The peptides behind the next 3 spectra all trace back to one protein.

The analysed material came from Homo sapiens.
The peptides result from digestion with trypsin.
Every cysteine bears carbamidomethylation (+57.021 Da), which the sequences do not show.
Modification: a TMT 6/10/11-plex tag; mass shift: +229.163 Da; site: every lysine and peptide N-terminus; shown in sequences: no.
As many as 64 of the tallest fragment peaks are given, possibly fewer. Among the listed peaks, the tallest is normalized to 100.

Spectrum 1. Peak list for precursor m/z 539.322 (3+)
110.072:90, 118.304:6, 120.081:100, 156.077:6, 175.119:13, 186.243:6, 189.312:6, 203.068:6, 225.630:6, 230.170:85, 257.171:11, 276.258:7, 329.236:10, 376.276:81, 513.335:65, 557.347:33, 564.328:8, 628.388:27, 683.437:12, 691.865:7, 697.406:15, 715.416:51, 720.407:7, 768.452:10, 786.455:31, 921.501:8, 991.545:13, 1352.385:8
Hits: {"VVEASAFGIHK": 0.99}
Ion assignments:
mz,ion
110.072,Imm-H
120.081,Imm-F
230.170,intact tag
257.171,y2^2
329.236,b1
376.276,y1
513.335,y2
557.347,b3
628.388,b4
683.437,y4
697.406,b5-H2O
715.416,b5
768.452,b6-H2O
786.455,b6

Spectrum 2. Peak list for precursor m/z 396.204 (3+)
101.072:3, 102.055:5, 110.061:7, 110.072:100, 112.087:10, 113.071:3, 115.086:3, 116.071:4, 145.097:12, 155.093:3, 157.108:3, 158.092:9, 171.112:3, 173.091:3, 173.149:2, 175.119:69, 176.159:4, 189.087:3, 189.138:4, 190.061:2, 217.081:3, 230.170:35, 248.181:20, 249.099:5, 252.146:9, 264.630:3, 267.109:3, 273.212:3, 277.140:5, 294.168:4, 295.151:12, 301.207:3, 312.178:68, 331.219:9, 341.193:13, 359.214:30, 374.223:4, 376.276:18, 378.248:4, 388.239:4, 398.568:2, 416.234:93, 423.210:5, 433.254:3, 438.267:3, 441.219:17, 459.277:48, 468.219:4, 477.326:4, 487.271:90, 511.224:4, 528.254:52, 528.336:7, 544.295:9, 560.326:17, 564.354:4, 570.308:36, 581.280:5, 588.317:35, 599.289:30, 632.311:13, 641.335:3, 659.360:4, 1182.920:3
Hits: {"EGATASEHR": 0.99}
Ion assignments:
mz,ion
102.055,Imm-E
110.072,Imm-H
112.087,Imm-R-NH3
145.097,int(AT-CO)
157.108,y1-H2O
158.092,y1-NH3
173.091,int(AT)
175.119,y1
189.087,int(SE-CO)
217.081,int(SE)
230.170,intact tag
249.099,int(EH-H2O)
264.630,y4^2
267.109,int(EH)
294.168,y2-H2O
295.151,y2-NH3
312.178,y2
331.219,a1
359.214,b1
388.239,a2
416.234,b2
423.210,y3-H2O
441.219,y3
459.277,a3
487.271,b3
511.224,y4-NH3
528.254,y4
560.326,a4
570.308,b4-H2O
581.280,y5-H2O
588.317,b4
599.289,y5
659.360,b5

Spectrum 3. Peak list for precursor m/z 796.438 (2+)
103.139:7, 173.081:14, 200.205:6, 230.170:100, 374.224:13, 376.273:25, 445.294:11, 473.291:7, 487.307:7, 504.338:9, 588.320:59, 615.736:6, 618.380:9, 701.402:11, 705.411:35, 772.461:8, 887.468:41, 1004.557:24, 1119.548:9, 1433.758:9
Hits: {"SGVDLADSNQK": 0.99}
Ion assignments:
mz,ion
230.170,intact tag
374.224,b2
376.273,y1
445.294,a3
473.291,b3
487.307,y2-NH3
504.338,y2
588.320,b4
618.380,y3
701.402,b5
705.411,y4
887.468,b7
1004.557,y7

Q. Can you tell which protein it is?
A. Vascular endothelial growth factor receptor 3 (FLT4, P35916).

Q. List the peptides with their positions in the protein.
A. SGVDLADSNQK (722-732), VVEASAFGIHK (859-869), EGATASEHR (883-891).

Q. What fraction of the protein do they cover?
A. Sequence coverage is 2% (31 of 1363 residues).